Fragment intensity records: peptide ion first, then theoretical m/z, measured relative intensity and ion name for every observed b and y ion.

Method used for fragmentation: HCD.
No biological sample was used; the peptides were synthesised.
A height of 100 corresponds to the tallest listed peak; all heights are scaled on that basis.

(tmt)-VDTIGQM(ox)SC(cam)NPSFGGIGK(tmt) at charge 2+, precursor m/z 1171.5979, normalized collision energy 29
329.239 (24) <b1+>
376.276 (23) <y1+>
433.297 (56) <y2+>
444.266 (67) <b2+>
545.313 (35) <b3+>
546.381 (10) <y3+>
603.403 (20) <y4+>
658.397 (50) <b4+>
660.424 (55) <y5+>
715.419 (20) <b5+>
807.493 (25) <y6+>
843.477 (37) <b6+>
894.525 (10) <y7+>
990.513 (13) <b7+>
991.577 (100) <y8+>
1077.545 (5) <b8+>
1105.620 (21) <y9+>
1237.575 (7) <b9+>
1265.651 (15) <y10+>
1351.618 (30) <b10+>
1352.683 (30) <y11+>
1448.671 (1) <b11+>
1499.718 (7) <y12+>
1535.703 (4) <b12+>
1627.777 (2) <y13+>
1682.772 (5) <b13+>
1684.798 (16) <y14+>
1739.793 (3) <b14+>
1796.814 (2) <b15+>
1797.882 (4) <y15+>
1898.930 (8) <y16+>
1909.899 (5) <b16+>
1966.920 (2) <b17+>

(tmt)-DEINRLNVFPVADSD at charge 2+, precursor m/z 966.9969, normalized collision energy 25
221.077 (2) <y2+>
345.197 (11) <b1+>
474.240 (4) <b2+>
542.801 (2) <b7++>
592.335 (7) <b8++>
603.262 (31) <y6+>
665.869 (24) <b9++>
714.396 (9) <b10++>
750.330 (13) <y7+>
763.930 (36) <b11++>
799.449 (24) <b12++>
856.962 (100) <b13++>
857.468 (67) <b5+>
900.478 (22) <b14++>
970.552 (2) <b6+>
1183.663 (11) <b8+>
1330.732 (20) <b9+>
1346.670 (2) <y12+>
1588.797 (2) <y14+>

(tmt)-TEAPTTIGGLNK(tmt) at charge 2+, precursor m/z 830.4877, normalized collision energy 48
331.218 (51) <b1+>
376.276 (20) <y1+>
460.260 (100) <b2+>
490.319 (14) <y2+>
531.298 (31) <b3+>
603.403 (3) <y3+>
628.350 (4) <b4+>
660.424 (4) <y4+>
717.446 (9) <y5+>
729.398 (6) <b5+>
830.446 (2) <b6+>
931.577 (1) <y7+>
1000.551 (1) <b8+>